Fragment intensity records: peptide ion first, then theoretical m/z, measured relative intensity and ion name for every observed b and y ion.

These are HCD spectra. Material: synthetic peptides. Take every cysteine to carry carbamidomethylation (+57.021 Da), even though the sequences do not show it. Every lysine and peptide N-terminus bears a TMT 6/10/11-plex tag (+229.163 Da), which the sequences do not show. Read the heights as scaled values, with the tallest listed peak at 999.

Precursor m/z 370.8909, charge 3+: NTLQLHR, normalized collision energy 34
156.5926 80 y2^2
175.1190 649 y1
213.1346 30 y3^2
312.1779 280 y2
344.2131 280 b1
425.2619 420 y3
445.2608 999 b2
553.3205 340 y4
558.3448 220 b3
666.4045 20 y5
686.4034 90 b4
799.4875 30 b5

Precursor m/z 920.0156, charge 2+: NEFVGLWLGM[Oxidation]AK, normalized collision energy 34
344.2131 360 b1
376.2757 819 y1
447.3128 340 y2
473.2557 819 b2
594.3483 60 y3
620.3242 999 b3
651.3697 180 y4
719.3926 729 b4
764.4538 140 y5
776.4140 719 b5
889.4981 949 b6
950.5331 190 y6
1075.5774 470 b7
1120.6387 250 y8
1188.6615 300 b8
1219.7070 90 y9
1245.6830 170 b9
1366.7754 60 y10
1463.7555 40 b11

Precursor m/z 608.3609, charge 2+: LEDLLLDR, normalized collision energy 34
175.1190 999 y1
290.1459 40 y2
343.2543 130 b1
403.2299 30 y3
472.2969 110 b2
516.3140 30 y4
587.3238 829 b3
629.3981 699 y5
700.4079 280 b4
744.4250 80 y6
813.4919 310 b5
873.4677 90 y7
926.5760 100 b6
1041.6029 410 b7

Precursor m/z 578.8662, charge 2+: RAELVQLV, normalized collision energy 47
118.0863 225 y1
231.1703 200 y2
350.2212 700 b4^2
386.2713 500 b1
399.7554 474 b5^2
457.3084 100 b2
458.2973 25 y4
463.7847 400 b6^2
586.3510 999 b3
699.4351 800 b4
700.4240 175 y6
798.5035 450 b5
926.5621 175 b6